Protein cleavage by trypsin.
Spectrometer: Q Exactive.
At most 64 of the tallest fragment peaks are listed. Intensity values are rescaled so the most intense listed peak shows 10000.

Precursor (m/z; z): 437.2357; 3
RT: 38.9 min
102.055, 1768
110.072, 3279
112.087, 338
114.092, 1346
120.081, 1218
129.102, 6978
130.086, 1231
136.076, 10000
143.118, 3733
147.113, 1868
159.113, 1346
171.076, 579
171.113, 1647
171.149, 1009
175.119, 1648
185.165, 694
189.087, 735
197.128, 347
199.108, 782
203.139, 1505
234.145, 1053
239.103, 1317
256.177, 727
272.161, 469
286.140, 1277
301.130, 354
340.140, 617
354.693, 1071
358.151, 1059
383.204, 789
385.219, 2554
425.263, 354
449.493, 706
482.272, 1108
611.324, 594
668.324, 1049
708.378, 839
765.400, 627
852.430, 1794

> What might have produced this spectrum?
AVTSVSGPGEHLR
ID confidence: very high
Not ruled out: none found

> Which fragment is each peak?
102.055,immonium E
110.072,immonium H
112.087,immonium R-NH3
143.118,a2
171.113,b2
175.119,y1
272.161,b3
354.693,y6^2
383.204,y7^2
425.263,y3
611.324,y5
708.378,y6
765.400,y7
852.430,y8

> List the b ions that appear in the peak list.
b2 and b3.

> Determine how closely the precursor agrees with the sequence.
From the calculated m/z, 437.2335, an error of +5.1 ppm follows.

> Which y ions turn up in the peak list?
y1, y3, y5, y6, y7 and y8.